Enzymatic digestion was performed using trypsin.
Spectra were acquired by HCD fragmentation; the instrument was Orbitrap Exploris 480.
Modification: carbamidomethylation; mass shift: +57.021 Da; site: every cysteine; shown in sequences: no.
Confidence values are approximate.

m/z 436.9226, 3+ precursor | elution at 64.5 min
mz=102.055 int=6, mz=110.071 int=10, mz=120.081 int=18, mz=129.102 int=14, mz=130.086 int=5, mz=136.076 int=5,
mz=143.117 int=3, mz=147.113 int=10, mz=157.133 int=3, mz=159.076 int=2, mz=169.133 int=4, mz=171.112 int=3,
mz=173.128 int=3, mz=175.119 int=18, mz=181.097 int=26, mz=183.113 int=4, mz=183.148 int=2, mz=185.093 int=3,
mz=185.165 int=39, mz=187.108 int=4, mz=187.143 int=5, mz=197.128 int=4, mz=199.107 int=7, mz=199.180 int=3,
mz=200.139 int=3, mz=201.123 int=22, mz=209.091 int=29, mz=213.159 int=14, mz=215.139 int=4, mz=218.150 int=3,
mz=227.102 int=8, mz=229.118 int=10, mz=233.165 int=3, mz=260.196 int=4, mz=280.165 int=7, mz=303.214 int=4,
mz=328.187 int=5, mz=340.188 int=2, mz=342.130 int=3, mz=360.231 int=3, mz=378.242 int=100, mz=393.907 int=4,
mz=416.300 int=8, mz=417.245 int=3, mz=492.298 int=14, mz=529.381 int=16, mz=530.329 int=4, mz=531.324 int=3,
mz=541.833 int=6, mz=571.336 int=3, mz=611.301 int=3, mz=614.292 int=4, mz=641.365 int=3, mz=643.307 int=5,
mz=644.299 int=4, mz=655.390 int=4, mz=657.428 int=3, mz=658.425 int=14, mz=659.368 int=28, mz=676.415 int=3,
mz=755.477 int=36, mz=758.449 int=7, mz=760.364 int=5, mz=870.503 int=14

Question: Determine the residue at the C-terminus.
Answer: Arginine, R.

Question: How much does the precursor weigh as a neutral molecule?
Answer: Mass (neutral) 1307.746 Da, computed as (m/z − 1.00728) × 3.

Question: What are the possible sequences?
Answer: EPVLDPELLKR
Assignment confidence: 99%
Close rivals: none in contention

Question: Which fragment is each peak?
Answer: y1 (175.119); y2 (303.214); y3 (416.300); y4 (529.381); y5 (658.425); y6 (755.477); y6(2+) (378.242); y7 (870.503); y8(2+) (492.298); y9(2+) (541.833); y10(3+) (393.907); b2 (227.102); y3-NH3(2+) (200.139); b2-H2O (209.091); a1 (102.055); a2 (199.107); internal PV-CO (169.133); internal VL-CO (185.165); internal PV (197.128); internal LD-CO (201.123); internal VL (213.159); internal LD (229.118); internal VLD (328.187); internal PEL (340.188); internal DPE (342.130)